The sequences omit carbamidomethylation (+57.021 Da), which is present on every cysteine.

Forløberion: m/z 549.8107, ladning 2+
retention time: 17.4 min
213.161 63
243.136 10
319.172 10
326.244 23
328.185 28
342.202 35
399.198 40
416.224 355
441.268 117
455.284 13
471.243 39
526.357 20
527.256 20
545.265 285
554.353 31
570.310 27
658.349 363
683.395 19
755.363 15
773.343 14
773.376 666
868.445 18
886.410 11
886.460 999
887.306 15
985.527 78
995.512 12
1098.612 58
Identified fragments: 319.172 = y(3), 416.224 = y(4), 545.265 = y(5), 658.349 = y(6), 773.376 = y(7), 886.460 = y(8), 985.527 = y(9), 213.161 = b(2), 326.244 = b(3), 441.268 = b(4), 554.353 = b(5), 683.395 = b(6), 399.198 = y(4)-NH3, 527.256 = y(5)-H2O, 755.363 = y(7)-H2O, 868.445 = y(8)-H2O, 526.357 = a(5), 1098.612 = prec, 328.185 = internal VLD, 342.202 = internal LDI, 471.243 = internal LDIE
Matches:
* LVLDIEPGSR (99%)
Theoretical neutral mass: 1097.6081 Da
Error: -1.1 ppm
Intensity explained: 97%
Cleavages seen: 7 of 9
Protein match: Ferredoxin (Amuc_1611, B2ULY7)
Organism: Akkermansia muciniphila
Order taken from the database: G8-R10

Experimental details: Sample origin: Akkermansia muciniphila ATCC BAA-835. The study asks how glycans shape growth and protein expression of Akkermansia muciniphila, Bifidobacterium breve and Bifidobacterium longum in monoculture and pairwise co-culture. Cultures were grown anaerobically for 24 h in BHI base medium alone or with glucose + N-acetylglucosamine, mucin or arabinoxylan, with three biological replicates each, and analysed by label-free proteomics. Experimental condition: strain: ATCC BAA-835; treatment: monoculture; medium: BHI base medium; material: cell pellet; time: 24 h. Enzymatic digestion was performed using trypsin. Acquisition instrument: timsTOF Pro.